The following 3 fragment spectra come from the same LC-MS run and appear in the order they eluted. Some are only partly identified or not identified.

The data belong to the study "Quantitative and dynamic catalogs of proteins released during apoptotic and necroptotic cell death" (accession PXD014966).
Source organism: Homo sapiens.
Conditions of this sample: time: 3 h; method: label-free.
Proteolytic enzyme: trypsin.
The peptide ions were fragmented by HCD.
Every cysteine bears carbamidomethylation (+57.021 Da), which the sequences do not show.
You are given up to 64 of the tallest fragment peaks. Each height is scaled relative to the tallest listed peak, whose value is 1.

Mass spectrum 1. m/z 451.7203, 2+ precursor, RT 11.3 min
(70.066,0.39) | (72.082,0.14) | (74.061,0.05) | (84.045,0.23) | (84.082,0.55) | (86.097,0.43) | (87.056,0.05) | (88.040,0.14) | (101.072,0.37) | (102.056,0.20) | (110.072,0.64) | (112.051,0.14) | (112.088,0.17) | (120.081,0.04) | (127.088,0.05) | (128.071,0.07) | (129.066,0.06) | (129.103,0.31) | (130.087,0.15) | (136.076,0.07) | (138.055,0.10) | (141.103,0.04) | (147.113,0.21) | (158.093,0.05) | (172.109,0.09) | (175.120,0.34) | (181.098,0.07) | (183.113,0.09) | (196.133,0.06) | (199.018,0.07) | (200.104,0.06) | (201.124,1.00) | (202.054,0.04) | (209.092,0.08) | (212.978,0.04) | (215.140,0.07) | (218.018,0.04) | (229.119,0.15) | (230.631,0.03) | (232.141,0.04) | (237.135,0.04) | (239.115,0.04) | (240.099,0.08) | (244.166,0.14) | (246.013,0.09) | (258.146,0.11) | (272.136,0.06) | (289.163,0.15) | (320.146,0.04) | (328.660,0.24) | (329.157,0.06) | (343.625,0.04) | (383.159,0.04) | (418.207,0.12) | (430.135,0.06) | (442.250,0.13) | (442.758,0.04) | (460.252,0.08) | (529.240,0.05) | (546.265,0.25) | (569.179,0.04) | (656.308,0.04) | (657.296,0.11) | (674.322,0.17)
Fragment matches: 175.12 is y1 +R, 289.16 is y2 +N, 418.21 is y3 +E, 546.27 is y4 +Q, 674.32 is y5 +Q, 229.12 is b2 +DL, 158.09 is y1-NH3, 272.14 is y2-NH3, 529.24 is y4-NH3, 656.31 is y5-H2O, 657.30 is y5-NH3, 328.66 is y5-H2O^2, 88.04 is a1, 201.12 is a2, 84.05 is immonium E-H2O, 86.10 is immonium L/I, 87.06 is immonium N, 101.07 is immonium Q, 102.06 is immonium E, 112.09 is immonium R-NH3
Leading candidate: DLQQENR
Estimated confidence: high

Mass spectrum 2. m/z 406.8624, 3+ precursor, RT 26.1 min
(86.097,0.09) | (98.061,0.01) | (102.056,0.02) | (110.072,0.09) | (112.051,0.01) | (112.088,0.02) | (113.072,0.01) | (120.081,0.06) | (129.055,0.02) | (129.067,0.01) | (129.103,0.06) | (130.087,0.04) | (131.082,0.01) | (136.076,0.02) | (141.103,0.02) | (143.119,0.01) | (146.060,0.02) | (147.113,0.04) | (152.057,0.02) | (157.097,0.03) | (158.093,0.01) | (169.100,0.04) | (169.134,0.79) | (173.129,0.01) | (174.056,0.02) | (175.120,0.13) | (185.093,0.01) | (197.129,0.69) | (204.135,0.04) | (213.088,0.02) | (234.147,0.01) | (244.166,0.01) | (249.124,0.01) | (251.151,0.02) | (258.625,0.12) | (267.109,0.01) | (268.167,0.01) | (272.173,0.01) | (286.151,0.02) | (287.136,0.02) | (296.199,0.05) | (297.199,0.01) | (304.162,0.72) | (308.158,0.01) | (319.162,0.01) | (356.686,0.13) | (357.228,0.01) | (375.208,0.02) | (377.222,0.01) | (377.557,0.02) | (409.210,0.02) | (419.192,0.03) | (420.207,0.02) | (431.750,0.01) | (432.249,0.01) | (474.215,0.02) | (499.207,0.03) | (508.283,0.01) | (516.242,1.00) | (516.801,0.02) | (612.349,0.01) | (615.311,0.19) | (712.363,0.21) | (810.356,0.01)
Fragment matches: -
Leading candidate: none found
Seems to contain ions of: VPVPDER/2 at m/z 406.22, with 175.12 is y1, 197.13 is b2, 296.20 is b3, 304.16 is y2, 419.19 is y3, 516.24 is y4, 615.31 is y5, 712.36 is y6

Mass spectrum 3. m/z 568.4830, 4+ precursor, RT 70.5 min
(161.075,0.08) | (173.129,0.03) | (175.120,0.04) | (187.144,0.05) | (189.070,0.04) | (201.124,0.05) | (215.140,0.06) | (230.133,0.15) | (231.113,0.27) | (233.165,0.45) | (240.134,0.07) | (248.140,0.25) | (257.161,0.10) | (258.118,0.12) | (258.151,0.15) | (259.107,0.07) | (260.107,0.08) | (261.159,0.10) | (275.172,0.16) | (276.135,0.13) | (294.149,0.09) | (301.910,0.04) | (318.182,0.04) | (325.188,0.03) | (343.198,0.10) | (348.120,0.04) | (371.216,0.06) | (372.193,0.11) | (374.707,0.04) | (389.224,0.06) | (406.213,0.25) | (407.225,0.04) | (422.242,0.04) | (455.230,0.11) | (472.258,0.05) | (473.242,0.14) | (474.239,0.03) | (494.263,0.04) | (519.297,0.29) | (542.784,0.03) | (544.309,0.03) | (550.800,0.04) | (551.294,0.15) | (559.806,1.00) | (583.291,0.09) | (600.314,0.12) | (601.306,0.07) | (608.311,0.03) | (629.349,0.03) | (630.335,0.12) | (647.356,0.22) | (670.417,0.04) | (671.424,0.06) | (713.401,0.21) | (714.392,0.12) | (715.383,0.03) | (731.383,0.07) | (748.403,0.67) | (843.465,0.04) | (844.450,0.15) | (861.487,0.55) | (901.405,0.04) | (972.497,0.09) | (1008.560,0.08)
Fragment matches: -
Leading candidate: unidentified
Seems to contain ions of: QFLTQLMQK/2 at m/z 568.81, with 275.17 is y2, 276.14 is b2, 406.21 is y3, 519.30 is y4, 647.36 is y5, 748.40 is y6, 861.49 is y7, 1008.56 is y8